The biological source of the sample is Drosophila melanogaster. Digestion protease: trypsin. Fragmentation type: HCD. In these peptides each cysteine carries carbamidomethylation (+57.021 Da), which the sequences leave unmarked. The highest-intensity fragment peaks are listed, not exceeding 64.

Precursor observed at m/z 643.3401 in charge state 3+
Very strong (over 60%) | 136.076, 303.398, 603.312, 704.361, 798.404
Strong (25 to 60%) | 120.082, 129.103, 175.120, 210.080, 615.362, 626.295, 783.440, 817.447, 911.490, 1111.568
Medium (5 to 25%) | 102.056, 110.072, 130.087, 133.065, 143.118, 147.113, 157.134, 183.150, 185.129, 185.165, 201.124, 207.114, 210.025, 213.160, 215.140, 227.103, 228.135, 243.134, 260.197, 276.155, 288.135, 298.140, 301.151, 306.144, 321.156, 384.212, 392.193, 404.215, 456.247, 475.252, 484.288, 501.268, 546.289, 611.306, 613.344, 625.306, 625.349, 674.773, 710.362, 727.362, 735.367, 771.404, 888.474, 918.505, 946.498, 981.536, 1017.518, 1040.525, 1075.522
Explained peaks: 147.113 -> y1+ | 276.155 -> y2+ | 404.215 -> y3+ | 475.252 -> y4+ | 546.289 -> y5+ | 603.312 -> y6+ | 704.361 -> y7+ | 817.447 -> y8+ | 888.474 -> y9+ | 1017.518 -> y10+ | 501.268 -> b5+ | 727.362 -> b7+ | 798.404 -> b8+ | 911.490 -> b9+ | 456.247 -> b9++ | 1040.525 -> b10+ | 1111.568 -> b11+ | 129.103 -> y1-H2O+ | 130.087 -> y1-NH3+ | 298.140 -> internal APE | 301.151 -> internal TGAA | 611.306 -> internal PEAIEA | 102.056 -> Imm-E
Interpretation: KEATAPEAIEAITGAAQEK (confident, 99%)
Molecular formula: C82H138N22O31
Mass error: +4.5 ppm
Explained intensity: 43%
Precursor neutral mass: 1926.998 Da
Residues whose order the peaks leave open: K1-A5, P6-E7